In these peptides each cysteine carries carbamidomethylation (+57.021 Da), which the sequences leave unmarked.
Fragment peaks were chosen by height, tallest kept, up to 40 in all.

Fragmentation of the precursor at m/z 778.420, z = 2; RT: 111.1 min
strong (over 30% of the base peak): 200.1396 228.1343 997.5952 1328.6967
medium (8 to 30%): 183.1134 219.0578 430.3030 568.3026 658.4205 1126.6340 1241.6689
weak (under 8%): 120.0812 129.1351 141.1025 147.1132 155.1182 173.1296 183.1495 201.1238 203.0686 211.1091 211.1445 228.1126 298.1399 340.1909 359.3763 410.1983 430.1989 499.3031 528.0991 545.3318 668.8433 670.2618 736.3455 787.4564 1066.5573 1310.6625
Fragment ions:
| m/z | ion |
|---|---|
| 147.1132 | y(1) |
| 430.3030 | y(4) |
| 545.3318 | y(5) |
| 658.4205 | y(6) |
| 787.4564 | y(7) |
| 997.5952 | y(9) |
| 499.3031 | y(9)(2+) |
| 1126.6340 | y(10) |
| 1241.6689 | y(11) |
| 1328.6967 | y(12) |
| 228.1343 | b(2) |
| 430.1989 | b(4) |
| 211.1091 | b(2)-NH3 |
| 298.1399 | b(3)-NH3 |
| 200.1396 | a(2) |
| 173.1296 | internal-LS-CO |
| 183.1134 | internal-LS-H2O |
| 183.1495 | internal-PL-CO |
| 201.1238 | internal-LS |
| 203.0686 | internal-SD |
| 211.1445 | internal-PL |
| 568.3026 | internal-PLELD |
Assignment: NLSDEPLELDLGLK 0.99
Elemental formula: C68H114N16O25; Calculated monoisotopic mass: 1554.8141 Da; Matched intensity: 83%; Bonds covered: 9 of 13; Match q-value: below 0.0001; Source protein: Nesprin-2 (Syne2, Q6ZWQ0); Protein positions: 832-845; Precursor neutral mass: 1554.825 Da; Order not shown by the fragments: N1-L2, P6-L7, L11-L13

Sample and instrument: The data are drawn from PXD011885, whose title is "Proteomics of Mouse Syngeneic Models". Organism(s): Mus musculus. Protease used: trypsin. Acquired on Q Exactive with HCD.